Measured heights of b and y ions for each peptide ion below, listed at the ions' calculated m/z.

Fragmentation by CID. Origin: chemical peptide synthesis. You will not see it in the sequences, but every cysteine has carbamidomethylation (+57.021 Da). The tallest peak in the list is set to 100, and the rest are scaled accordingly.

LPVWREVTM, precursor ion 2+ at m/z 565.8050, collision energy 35
211.144;7 b2
251.106;22 y2
310.213;6 b3
318.163;1 y5(2+)
350.174;1 y3
391.221;1 b6(2+)
411.202;1 y6(2+)
440.756;10 b7(2+)
460.737;11 y7(2+)
479.217;2 y4
491.279;15 b8(2+)
496.292;4 b4
509.263;100 y8(2+)
635.318;10 y5
652.393;5 b5
781.436;3 b6
821.397;32 y6
880.504;37 b7
920.466;30 y7
981.552;10 b8
1017.519;8 y8

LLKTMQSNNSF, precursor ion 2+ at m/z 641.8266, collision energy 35
227.175;14 b2
253.118;14 y2
294.183;1 b5(2+)
355.270;15 b3
358.212;4 b6(2+)
367.161;10 y3
456.318;14 b4
481.204;8 y4
515.771;16 b9(2+)
528.743;26 y9(2+)
559.287;100 b10(2+)
568.236;80 y5
585.285;29 y10(2+)
587.359;44 b5
696.295;43 y6
715.417;88 b6
802.449;18 b7
827.335;11 y7
916.492;21 b8
928.383;65 y8
1030.535;34 b9
1056.478;68 y9
1117.567;4 b10
1169.562;3 y10

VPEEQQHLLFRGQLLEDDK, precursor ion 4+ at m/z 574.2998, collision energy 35
189.087;1 y3(2+)
197.128;1 b2
262.140;18 y2
310.150;1 y5(2+)
326.171;1 b3
358.524;1 y9(3+)
377.167;1 y3
424.698;7 b7(2+)
430.722;1 y7(2+)
445.242;1 y11(3+)
455.214;1 b4
459.232;2 y8(2+)
481.241;6 b8(2+)
482.937;3 y12(3+)
506.209;1 y4
521.607;3 b13(3+)
537.283;3 y9(2+)
537.783;3 b9(2+)
559.302;8 b14(3+)
583.272;1 b5
596.997;4 b15(3+)
610.817;6 y10(2+)
611.317;6 b10(2+)
613.995;3 y15(3+)
619.293;2 y5
640.011;10 b16(3+)
657.009;6 y16(3+)
667.359;18 y11(2+)
678.353;67 b17(3+)
689.367;4 b11(2+)
700.024;57 y17(3+)
711.331;3 b6
716.695;10 b18(3+)
717.878;3 b12(2+)
723.901;12 y12(2+)
732.375;100 y18(3+)
732.377;100 y6
781.907;1 b13(2+)
792.431;2 y13(2+)
838.449;4 b14(2+)
848.390;2 b7
856.460;1 y14(2+)
860.436;1 y7
894.991;3 b15(2+)
917.457;1 y8
920.489;1 y15(2+)
959.513;2 b16(2+)
961.474;1 b8
985.010;2 y16(2+)
1017.026;1 b17(2+)
1049.532;1 y17(2+)
1073.559;1 y9
1074.540;1 b18(2+)
1074.558;1 b9
1220.627;1 y10

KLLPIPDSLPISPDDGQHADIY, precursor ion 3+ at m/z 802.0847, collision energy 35
242.186;1 b2
283.207;1 b5(2+)
295.165;4 y2
355.270;7 b3
389.247;1 b7(2+)
402.188;1 y7(2+)
410.192;1 y3
432.763;1 b8(2+)
452.323;4 b4
481.229;4 y4
489.305;4 b9(2+)
517.215;1 y9(2+)
537.832;18 b10(2+)
565.407;68 b5
565.741;68 y10(2+)
594.374;19 b11(2+)
609.257;33 y11(2+)
618.288;4 y5
637.890;42 b12(2+)
662.460;4 b6
665.799;1 y12(2+)
686.416;5 b13(2+)
714.326;100 y13(2+)
743.929;11 b14(2+)
746.347;9 y6
770.868;6 y14(2+)
777.487;5 b7
803.368;1 y7
814.384;2 y15(2+)
829.954;3 b16(2+)
864.519;8 b8
893.983;5 b17(2+)
918.395;9 y8
920.423;49 y17(2+)
962.512;4 b18(2+)
976.965;2 y18(2+)
977.603;61 b9
998.031;3 b19(2+)
1025.492;24 y19(2+)
1033.422;6 y9
1055.544;39 b20(2+)
1074.656;2 b10
1082.034;3 y20(2+)
1112.086;84 b21(2+)
1130.475;54 y10
1138.576;2 y21(2+)
1187.740;26 b11
1217.507;27 y11
1274.772;23 b12
1330.591;2 y12
1371.825;1 b13
1427.644;8 y13
1486.852;1 b14
1601.879;1 b15
1627.760;1 y15
1658.900;1 b16
1839.840;1 y17

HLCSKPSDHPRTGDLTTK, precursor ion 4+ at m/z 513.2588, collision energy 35
147.113;1 y1
175.108;1 y3(2+)
206.094;1 b3(2+)
209.441;1 b5(3+)
248.160;3 y2
251.150;15 b2
270.802;1 b7(3+)
289.163;1 y5(2+)
313.658;2 b5(2+)
330.186;1 y9(3+)
362.184;4 b6(2+)
368.198;2 y7(2+)
375.872;7 y10(3+)
387.182;3 b10(3+)
411.181;5 b3
414.214;2 y11(3+)
439.216;6 b11(3+)
443.225;3 y12(3+)
446.248;6 y8(2+)
462.292;17 y4
463.213;60 b8(2+)
475.576;66 y13(3+)
494.775;25 y9(2+)
498.213;46 b4
518.274;1 y14(3+)
530.248;30 b14(3+)
531.743;7 b9(2+)
547.285;2 y15(3+)
563.304;100 y10(2+)
567.942;6 b15(3+)
580.269;4 b10(2+)
600.628;36 y16(3+)
620.818;11 y11(2+)
626.308;14 b5
634.341;8 y6
635.307;18 b17(3+)
658.320;4 b11(2+)
664.334;14 y12(2+)
708.844;1 b12(2+)
712.860;90 y13(2+)
723.361;2 b6
735.388;2 y7
737.354;1 b13(2+)
776.908;1 y14(2+)
794.868;2 b14(2+)
810.393;1 b7
820.424;2 y15(2+)
851.410;3 b15(2+)
891.489;1 y8
900.439;1 y16(2+)
901.934;1 b16(2+)
925.420;2 b8
988.542;1 y9
1062.479;1 b9
1125.601;1 y10
1159.531;1 b10